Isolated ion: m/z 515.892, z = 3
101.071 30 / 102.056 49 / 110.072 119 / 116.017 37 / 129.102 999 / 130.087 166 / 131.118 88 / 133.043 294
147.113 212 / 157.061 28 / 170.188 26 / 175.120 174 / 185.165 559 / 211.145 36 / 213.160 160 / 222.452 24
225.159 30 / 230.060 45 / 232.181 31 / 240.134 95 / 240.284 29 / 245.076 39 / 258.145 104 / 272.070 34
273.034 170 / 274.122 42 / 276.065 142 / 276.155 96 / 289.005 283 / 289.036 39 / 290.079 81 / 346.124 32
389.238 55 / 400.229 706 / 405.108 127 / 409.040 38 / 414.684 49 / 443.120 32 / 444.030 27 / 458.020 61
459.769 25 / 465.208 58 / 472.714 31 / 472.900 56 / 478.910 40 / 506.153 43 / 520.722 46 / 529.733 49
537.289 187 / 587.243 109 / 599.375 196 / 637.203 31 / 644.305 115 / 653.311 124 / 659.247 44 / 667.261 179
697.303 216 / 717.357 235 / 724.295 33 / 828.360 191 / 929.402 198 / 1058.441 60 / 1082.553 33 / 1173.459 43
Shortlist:
1. VLC(+57.02)DETMC(+57.02)HPQR, probability 99%
Intensity explained: 45%
Bond coverage: 8 of 11
Source protein: Extracellular matrix protein 2 (ECM2, O94769)
Residues: 131-142
Protein's organism: Homo sapiens
Measured neutral mass: 1544.654 Da
Residues whose order the peaks leave open: V1-L2, M7-C8, P10-Q11
Matched peaks:
* 101.071 = imm(Q)
* 102.056 = imm(E)
* 110.072 = imm(H)
* 133.043 = imm(C(cam))
* 175.120 = y1
* 185.165 = a2
* 213.160 = b2
* 346.124 = internal DET
* 400.229 = y3
* 405.108 = internal C(+57.02)DE
* 414.684 = y6^2+
* 465.208 = y7^2+
* 506.153 = internal C(+57.02)DET
* 520.722 = y8-H2O^2+
* 529.733 = y8^2+
* 537.289 = y4
* 587.243 = y9^2+
* 667.261 = y10^2+
* 828.360 = y6
* 929.402 = y7
* 1058.441 = y8
* 1173.459 = y9

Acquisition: Source species: Homo sapiens. Acquired with HCD fragmentation.